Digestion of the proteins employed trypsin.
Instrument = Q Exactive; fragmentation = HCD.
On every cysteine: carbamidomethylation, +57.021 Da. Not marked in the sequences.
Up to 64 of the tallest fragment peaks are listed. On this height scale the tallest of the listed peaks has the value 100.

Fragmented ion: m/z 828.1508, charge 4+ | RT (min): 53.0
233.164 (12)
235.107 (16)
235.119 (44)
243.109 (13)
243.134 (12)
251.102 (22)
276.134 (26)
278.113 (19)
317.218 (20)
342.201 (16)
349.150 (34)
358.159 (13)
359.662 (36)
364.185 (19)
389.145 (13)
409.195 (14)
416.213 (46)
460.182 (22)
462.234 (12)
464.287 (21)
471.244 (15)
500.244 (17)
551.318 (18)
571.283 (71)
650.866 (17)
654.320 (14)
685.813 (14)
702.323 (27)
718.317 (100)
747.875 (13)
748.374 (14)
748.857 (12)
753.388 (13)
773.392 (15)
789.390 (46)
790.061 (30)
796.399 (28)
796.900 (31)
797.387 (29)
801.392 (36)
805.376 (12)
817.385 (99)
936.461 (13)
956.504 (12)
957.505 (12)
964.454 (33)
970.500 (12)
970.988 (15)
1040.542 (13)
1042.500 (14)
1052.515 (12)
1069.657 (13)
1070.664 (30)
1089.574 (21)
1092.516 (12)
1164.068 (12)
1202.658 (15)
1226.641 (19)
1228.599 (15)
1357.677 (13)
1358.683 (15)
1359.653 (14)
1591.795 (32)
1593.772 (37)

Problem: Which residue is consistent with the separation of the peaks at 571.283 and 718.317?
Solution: The gap comes to 147.034. The residue that fits is methionine (M) with oxidation, residue mass 147.035.

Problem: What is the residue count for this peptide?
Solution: 28 residues long.

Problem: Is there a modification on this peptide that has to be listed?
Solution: Yes; oxidation on M6.

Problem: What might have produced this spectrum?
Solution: {"DRDIAM[Oxidation]VFQNYALYPHMSVFDNMAFGLK": "probable, 90%"}

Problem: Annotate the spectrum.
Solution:
b_6 718.32
b_7 817.39
b_5 571.28
a_7 789.39
y_14 1593.77
b_6²⁺ 359.66
int NYA 349.15
b_8 964.45
y_14²⁺ 797.39
int AFG 276.13
y_4 464.29
y_3 317.22
b_4 500.24
y_11 1228.60
b_7²⁺ 409.20
y_12 1359.65
b_6-CH4SO 654.32
y_9 1042.50
b_7-CH4SO 753.39
a_8 936.46
int NYAL 462.23
y_13²⁺ 748.86
b_9 1092.52
y_18²⁺ 1052.52

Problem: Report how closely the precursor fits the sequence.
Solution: Theoretical m/z = 828.1437, thus error = +8.6 ppm.

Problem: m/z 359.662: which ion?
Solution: m/z 359.662 is b_6²⁺: the first 6 residues (DRDIAM), charge 2+.

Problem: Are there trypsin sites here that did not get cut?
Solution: 1 left uncut: after R2.